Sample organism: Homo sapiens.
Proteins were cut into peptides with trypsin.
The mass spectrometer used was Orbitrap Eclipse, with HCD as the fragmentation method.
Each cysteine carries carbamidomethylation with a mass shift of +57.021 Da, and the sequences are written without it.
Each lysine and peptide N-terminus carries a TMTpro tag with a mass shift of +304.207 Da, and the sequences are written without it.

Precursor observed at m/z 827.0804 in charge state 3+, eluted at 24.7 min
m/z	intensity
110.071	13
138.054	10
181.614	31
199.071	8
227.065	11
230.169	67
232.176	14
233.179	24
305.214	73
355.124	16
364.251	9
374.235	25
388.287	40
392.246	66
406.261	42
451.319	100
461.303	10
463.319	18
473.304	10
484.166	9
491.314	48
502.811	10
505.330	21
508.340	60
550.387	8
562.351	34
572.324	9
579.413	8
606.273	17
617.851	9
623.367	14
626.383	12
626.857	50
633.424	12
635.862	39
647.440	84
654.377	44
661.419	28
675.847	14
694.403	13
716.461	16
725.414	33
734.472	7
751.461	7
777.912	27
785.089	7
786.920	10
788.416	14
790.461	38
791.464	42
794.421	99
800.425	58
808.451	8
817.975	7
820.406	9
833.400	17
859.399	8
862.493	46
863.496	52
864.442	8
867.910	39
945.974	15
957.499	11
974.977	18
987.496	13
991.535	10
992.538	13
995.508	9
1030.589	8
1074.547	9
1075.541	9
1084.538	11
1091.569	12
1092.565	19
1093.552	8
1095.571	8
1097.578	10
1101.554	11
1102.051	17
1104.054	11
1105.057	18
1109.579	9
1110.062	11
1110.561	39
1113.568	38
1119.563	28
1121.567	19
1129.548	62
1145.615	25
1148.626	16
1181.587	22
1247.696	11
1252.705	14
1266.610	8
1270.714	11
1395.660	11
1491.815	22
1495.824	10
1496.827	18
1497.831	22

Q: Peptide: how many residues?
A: Its length is 16 residues.

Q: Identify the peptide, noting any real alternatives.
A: SVYATMGDHENRS[Phospho]PVK [0.99]

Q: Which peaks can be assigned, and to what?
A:
y1: 451.319
prec-H3PO4^3: 794.421
y3: 647.440
tag ion: 305.214
b1: 392.246
b8: 1129.548
y8-H3PO4^2: 626.857
b2: 491.314
b3: 654.377
b13-H3PO4^2: 867.910
b4: 725.414
a2: 463.319
b12^2: 833.400
y4-H3PO4: 716.461
y14-H3PO4^2: 945.974
y8^2: 675.847
y8-H3PO4: 1252.705
imm. H: 110.071
a3: 626.383
b6: 957.499
a8: 1101.554
b10: 1395.660
b2-H2O: 473.304
a1: 364.251
y15-H3PO4^2: 995.508
y2: 550.387
b5-H2O: 808.451
y13-H3PO4^2: 864.442
b9: 1266.610

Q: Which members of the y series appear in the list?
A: y1, y2, y3 and y8.